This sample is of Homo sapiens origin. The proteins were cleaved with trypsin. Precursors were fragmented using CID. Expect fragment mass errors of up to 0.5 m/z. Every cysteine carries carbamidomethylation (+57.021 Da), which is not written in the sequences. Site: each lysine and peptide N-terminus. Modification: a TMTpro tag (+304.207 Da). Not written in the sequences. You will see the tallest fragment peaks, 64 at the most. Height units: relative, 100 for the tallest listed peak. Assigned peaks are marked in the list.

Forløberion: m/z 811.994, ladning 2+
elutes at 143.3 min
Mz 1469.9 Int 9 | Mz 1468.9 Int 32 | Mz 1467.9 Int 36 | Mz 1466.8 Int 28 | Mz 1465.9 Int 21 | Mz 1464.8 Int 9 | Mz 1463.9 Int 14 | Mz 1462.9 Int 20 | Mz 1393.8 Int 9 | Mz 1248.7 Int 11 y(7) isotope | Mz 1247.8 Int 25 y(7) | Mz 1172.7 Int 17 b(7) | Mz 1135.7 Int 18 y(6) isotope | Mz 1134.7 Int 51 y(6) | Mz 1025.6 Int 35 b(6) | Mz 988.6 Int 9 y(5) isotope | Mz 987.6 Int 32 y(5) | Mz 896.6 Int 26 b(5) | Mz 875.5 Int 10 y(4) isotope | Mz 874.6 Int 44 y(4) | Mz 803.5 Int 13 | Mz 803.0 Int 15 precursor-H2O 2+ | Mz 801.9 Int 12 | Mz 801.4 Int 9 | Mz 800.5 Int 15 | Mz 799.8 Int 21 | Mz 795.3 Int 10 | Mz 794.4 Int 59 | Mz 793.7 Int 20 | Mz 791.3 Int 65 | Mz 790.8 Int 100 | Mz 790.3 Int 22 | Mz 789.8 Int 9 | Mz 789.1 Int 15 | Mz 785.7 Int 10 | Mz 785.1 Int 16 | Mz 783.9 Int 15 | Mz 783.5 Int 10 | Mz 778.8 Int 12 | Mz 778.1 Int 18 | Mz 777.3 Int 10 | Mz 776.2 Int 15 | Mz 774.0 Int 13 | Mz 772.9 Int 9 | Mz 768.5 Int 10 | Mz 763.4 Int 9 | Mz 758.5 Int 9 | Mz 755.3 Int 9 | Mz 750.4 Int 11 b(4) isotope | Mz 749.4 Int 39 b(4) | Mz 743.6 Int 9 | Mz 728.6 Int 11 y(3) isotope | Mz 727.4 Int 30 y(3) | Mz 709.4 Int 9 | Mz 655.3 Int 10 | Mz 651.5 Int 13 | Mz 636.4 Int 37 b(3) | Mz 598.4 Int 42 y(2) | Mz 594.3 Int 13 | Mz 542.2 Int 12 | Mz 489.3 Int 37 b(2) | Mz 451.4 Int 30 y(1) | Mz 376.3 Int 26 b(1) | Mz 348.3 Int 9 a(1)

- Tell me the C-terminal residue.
  Lysine (K)

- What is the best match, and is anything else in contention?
  AIFLFEFK 0.99

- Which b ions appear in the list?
  b1, b2, b3, b4, b5, b6 and b7.

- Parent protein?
  Histone-lysine N-methyltransferase SETMAR (SETMAR, Q53H47), residues 353 to 360.

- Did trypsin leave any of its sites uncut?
  Missed cleavages: none.